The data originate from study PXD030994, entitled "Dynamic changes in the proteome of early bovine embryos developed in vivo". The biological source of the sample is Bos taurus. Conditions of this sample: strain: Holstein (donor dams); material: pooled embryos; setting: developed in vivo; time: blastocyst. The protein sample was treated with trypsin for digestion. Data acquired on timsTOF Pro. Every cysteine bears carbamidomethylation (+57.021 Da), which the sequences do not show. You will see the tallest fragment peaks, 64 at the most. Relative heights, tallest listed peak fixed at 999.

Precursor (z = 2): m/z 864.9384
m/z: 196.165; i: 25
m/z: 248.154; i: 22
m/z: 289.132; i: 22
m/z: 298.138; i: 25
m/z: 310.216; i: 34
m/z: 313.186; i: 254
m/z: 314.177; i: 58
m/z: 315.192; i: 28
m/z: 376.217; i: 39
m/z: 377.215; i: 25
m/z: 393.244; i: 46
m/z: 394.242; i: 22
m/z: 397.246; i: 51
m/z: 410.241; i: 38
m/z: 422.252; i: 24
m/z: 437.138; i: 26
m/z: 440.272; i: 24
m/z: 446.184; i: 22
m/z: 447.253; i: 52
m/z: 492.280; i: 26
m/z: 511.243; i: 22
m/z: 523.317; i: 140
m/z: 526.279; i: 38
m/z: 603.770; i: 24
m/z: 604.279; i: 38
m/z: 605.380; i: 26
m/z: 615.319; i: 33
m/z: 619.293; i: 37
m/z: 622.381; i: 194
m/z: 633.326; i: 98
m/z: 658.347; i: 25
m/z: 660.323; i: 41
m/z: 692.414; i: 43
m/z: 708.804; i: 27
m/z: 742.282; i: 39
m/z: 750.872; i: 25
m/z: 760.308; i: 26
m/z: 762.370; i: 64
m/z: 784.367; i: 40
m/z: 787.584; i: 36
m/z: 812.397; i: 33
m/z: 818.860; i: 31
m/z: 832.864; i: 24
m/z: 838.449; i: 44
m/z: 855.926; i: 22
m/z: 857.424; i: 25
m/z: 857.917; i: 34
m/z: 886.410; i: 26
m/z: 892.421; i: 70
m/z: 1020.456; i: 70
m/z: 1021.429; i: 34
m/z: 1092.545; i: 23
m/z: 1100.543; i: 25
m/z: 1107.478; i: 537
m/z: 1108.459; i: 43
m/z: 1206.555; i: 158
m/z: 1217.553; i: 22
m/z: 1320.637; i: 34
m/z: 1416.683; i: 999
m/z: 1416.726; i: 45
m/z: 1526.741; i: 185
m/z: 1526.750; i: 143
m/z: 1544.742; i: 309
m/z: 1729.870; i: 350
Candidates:
1. ALQPIVSEEEWAQTK (high)
Calculated mass: 1727.8730 Da
Precursor error: -6.2 ppm
Intensity explained: 64%
Protein: Carnitine O-acetyltransferase (CRAT, Q08DN5)
Taxon: Bos taurus
Observed mass: 1727.862 Da
Residues the ladder does not order: A1-L2, T14-K15
Explained peaks: 248.154 [y2], 313.186 [b3], 376.217 [y3], 410.241 [b4], 447.253 [y4], 523.317 [b5], 526.279 [PIVSE internal], 603.770 [y10^2], 615.319 [y5-H2O], 622.381 [b6], 633.326 [y5], 660.323 [y11^2], 762.370 [y6], 838.449 [b8], 855.926 [precursor-H2O^2], 1020.456 [y8], 1107.478 [y9], 1206.555 [y10], 1416.683 [y12], 1526.750 [y13-H2O], 1544.742 [y13]